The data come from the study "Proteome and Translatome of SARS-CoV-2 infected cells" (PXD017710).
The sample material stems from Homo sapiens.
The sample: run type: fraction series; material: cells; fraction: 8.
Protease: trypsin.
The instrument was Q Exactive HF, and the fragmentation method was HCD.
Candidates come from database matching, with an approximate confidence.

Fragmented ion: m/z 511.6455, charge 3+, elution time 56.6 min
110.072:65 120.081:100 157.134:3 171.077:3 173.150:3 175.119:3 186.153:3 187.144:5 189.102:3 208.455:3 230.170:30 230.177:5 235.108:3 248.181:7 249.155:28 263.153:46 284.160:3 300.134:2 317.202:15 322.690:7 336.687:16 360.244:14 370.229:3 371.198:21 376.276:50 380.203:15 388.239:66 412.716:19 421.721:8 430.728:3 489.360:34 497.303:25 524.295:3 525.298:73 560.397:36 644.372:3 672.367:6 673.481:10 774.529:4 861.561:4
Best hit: (tmt)-SAHFSTLAIK(tmt) [0.99]
Modifications: a TMT 6/10/11-plex tag on the N-terminus and a TMT 6/10/11-plex tag on K10; Error: +1.2 ppm; Bonds covered: 9 of 9; Precursor neutral mass: 1531.915 Da; Order not fixed by the main ion series: none
Assigned peaks: y1 at 376.28, y2 at 489.36, y3 at 560.40, y4 at 673.48, y5 at 774.53, y6 at 861.56, b1 at 317.20, b2 at 388.24, b3 at 525.30, b3++ at 263.15, b4 at 672.37, b4++ at 336.69, b5++ at 380.20, b6++ at 430.73, b2-H2O at 370.23, b5-H2O++ at 371.20, b6-H2O++ at 421.72, a2 at 360.24, a3 at 497.30, a4 at 644.37, int(FS) at 235.11, imm(H) at 110.07, imm(F) at 120.08, cleaved tag at 230.17